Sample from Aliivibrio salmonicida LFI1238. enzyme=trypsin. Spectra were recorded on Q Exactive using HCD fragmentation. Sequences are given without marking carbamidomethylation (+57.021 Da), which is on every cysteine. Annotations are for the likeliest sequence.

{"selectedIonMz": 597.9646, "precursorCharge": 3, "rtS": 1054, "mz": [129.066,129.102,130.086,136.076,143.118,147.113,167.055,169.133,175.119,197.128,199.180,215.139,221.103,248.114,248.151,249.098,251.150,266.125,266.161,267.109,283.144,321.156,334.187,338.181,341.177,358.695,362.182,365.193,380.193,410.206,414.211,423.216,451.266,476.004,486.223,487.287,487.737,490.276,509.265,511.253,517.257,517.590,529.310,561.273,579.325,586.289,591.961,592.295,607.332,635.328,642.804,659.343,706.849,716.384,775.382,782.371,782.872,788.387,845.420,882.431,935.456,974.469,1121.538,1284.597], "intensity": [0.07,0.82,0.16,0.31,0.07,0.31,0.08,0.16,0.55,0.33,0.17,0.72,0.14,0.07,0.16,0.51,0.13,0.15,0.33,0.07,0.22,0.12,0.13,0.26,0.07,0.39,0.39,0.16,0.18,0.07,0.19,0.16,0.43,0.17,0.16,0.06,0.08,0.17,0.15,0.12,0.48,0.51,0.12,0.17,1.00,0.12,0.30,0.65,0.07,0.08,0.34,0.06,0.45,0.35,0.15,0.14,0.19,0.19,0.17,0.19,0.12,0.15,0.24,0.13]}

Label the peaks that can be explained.
175.119 y(1) +R
338.181 y(2) +Y
451.266 y(3) +I
579.325 y(4) +Q
716.384 y(5) +H
358.695 y(5)^2
845.420 y(6) +E
423.216 y(6)^2
974.469 y(7) +E
487.737 y(7)^2
1121.538 y(8) +F
561.273 y(8)^2
1284.597 y(9) +Y
642.804 y(9)^2
706.849 y(10)^2 +K
775.382 y(11)^2 +H
517.257 y(11)^3
380.193 b(3) +EIH
321.156 y(2)-NH3
414.211 y(6)-H2O^2
362.182 b(3)-H2O
490.276 b(4)-H2O
215.139 a(2)
591.961 precursor-H2O^3
592.295 precursor-NH3^3
249.098 internal EH-H2O
251.150 internal IH
266.125 internal HQ
266.161 internal HK
267.109 internal EH
136.076 imm. Y
517.590 y(11)^3 isotope

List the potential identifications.
#1 EIHKYFEEHQIYR (almost certain, 99%)